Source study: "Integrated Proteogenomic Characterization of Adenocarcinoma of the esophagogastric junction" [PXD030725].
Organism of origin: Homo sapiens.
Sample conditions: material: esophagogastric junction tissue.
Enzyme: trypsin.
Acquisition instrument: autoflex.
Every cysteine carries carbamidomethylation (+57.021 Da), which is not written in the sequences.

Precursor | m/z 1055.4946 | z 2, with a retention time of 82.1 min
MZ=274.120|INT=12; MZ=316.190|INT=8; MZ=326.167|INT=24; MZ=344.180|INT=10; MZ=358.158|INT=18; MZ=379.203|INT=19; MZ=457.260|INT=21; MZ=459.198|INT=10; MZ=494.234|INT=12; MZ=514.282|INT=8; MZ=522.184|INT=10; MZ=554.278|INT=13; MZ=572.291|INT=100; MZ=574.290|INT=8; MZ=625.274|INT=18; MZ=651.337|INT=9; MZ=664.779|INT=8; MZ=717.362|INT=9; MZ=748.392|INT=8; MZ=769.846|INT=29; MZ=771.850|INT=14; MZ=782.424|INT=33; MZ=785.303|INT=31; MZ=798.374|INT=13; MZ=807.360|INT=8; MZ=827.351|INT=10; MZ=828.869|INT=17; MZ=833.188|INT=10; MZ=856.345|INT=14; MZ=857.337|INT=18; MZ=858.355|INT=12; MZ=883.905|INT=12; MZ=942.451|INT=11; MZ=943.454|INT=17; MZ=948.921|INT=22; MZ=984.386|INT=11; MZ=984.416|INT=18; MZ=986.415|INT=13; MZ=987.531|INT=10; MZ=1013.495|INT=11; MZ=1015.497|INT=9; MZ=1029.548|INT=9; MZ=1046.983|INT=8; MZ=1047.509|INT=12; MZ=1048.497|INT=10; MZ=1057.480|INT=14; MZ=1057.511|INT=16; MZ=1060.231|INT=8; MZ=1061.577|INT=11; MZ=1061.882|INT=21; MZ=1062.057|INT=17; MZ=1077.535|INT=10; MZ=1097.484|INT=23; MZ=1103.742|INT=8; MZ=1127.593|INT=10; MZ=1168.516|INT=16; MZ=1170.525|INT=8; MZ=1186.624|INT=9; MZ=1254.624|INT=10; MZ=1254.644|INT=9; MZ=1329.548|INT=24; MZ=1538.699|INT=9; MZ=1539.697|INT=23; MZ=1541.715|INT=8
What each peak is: y(3) +GFR 379.203, y(4) +D 494.234, y(5) +M 625.274, y(6) +C 785.303, y(7) +A 856.345, y(8) +Q 984.416, y(9) +L 1097.484, y(10) +A 1168.516, y(11)++ +C 664.779, y(13) +PI 1538.699, y(13)++ 769.846, y(14)++ +D 827.351, y(15)++ +I 883.905, b(3) +ITE 344.180, b(4) +I 457.260, b(5) +D 572.291, b(7) +PI 782.424, b(8) +C 942.451, b(9) +A 1013.495, b(11) +LQ 1254.644, b(3)-H2O 326.167, b(5)-H2O 554.278, b(6)-H2O 651.337, a(3) 316.190, precursor-NH3++ 1046.983, internal-IC 274.120, internal-EID 358.158
ID: ITEIDPICALQACMDGFR - 99%
Mods: only the fixed ones
Theoretical neutral mass: 2108.9693 Da
Mass error: +2.5 ppm
Bond coverage: 12 of 17
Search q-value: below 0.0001
Source protein: S-adenosylhomocysteine hydrolase-like protein 1 (AHCYL1, O43865)
Protein positions: 339-356
Precursor neutral mass: 2108.975 Da
Stretches of unproven order: I1-E3, P6-I7, G16-R18